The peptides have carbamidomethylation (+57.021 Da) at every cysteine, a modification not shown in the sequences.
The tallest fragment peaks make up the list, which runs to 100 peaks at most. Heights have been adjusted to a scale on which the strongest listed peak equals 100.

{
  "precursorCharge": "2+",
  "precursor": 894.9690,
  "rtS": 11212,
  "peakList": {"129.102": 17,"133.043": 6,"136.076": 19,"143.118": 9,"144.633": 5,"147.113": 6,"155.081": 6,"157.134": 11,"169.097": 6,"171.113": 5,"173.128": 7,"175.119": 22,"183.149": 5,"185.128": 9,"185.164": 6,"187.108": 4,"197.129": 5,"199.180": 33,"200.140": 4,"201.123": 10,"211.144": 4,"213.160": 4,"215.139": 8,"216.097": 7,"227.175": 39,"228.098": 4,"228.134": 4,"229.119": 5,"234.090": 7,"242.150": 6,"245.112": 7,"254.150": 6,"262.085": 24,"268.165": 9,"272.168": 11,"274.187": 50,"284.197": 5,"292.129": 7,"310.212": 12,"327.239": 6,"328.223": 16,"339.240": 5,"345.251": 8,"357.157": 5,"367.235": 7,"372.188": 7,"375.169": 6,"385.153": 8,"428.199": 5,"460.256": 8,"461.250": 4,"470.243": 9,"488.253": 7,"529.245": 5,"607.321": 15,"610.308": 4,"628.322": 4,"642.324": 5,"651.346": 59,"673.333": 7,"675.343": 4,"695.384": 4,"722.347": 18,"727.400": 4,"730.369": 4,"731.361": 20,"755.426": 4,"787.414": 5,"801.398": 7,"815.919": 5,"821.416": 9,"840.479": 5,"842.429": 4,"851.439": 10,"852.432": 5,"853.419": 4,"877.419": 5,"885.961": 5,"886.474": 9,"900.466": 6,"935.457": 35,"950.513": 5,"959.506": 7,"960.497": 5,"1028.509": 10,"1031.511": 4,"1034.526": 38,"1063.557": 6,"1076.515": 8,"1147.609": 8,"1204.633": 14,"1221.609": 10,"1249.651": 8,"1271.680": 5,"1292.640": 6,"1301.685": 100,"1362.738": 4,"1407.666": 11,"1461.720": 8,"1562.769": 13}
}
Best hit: IITCPGLVNVDFADVR
Confidence in the match: high
Other contenders: none
Modifications: only the fixed ones
Molecular formula: C79H129N21O24S
Theoretical neutral mass: 1787.9240 Da
Bonds covered: 13 of 15
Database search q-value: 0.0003
Cleavage: one end was not made by the enzyme
Peak assignments: 133.043 = imm C(cam), 143.118 = int. GL-CO, 155.081 = int. PG, 171.113 = int. GL, 175.119 = y1+, 185.164 = int. LV-CO, 197.129 = int. IT-H2O, 199.180 = a2+, 213.160 = int. LV, 215.139 = int. IT, 227.175 = b2+, 234.090 = int. TC-CO, 262.085 = int. TC, 268.165 = int. PGL, 274.187 = y2+, 310.212 = b3-H2O+, 328.223 = b3+, 357.157 = int. ITC-H2O, 367.235 = int. PGLV, 372.188 = y3-NH3+, 375.169 = int. ITC, 428.199 = int. CPGL, 460.256 = y4+, 470.243 = b4-H2O+, 488.253 = b4+, 607.321 = y5+, 642.324 = b6+, 651.346 = y12++, 722.347 = y6+, 731.361 = y13++, 821.416 = y7+, 885.961 = prec-H2O++, 935.457 = y8+, 950.513 = b9-H2O+, 1034.526 = y9+, 1147.609 = y10+, 1204.633 = y11+, 1301.685 = y12+, 1461.720 = y13+, 1562.769 = y14+

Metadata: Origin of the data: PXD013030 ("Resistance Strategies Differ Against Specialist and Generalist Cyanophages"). Proteolytic enzyme: trypsin. For these measurements the instrument was Q Exactive and fragmentation was done by HCD.